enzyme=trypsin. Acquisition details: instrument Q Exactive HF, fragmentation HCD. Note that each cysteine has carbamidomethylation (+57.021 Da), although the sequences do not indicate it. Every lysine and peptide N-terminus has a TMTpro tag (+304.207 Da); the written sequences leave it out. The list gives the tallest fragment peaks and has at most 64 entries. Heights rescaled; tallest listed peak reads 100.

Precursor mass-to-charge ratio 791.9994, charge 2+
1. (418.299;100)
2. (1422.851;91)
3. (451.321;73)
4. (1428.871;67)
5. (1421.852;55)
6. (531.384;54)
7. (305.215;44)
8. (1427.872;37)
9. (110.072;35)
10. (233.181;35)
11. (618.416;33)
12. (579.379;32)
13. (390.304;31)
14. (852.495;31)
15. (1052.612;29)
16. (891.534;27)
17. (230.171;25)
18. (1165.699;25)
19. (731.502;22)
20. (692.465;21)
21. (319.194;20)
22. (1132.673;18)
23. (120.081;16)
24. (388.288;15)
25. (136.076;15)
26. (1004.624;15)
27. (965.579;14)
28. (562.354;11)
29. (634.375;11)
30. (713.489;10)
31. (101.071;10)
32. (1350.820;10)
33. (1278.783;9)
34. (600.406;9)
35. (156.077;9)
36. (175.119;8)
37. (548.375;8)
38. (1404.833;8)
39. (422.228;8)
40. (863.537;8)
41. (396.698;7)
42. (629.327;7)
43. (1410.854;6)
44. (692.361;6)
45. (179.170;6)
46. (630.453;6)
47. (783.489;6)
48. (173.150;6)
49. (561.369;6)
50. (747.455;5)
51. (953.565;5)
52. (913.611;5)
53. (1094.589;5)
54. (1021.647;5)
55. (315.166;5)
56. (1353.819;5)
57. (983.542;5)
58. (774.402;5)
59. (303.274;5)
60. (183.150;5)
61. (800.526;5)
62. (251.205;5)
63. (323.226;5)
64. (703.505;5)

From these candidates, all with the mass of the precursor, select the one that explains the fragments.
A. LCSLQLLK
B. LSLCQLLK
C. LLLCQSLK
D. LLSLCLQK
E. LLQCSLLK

Pick D, LLSLCLQK. In terms of matched b and y ions, the counts are 4 for A, 6 for B, 6 for C, 14 for D and 6 for E.

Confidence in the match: very strong
Fragment annotation:
101.071	imm. Q
305.215	cleaved tag
390.304	a1
418.299	b1
451.321	y1
531.384	b2
561.369	y2-H2O
562.354	y2-NH3
579.379	y2
600.406	b3-H2O
618.416	b3
692.465	y3
703.505	a4
713.489	b4-H2O
731.502	b4
783.489	prec-NH3 2+
852.495	y4
863.537	a5
891.534	b5
965.579	y5
1004.624	b6
1052.612	y6
1132.673	b7
1165.699	y7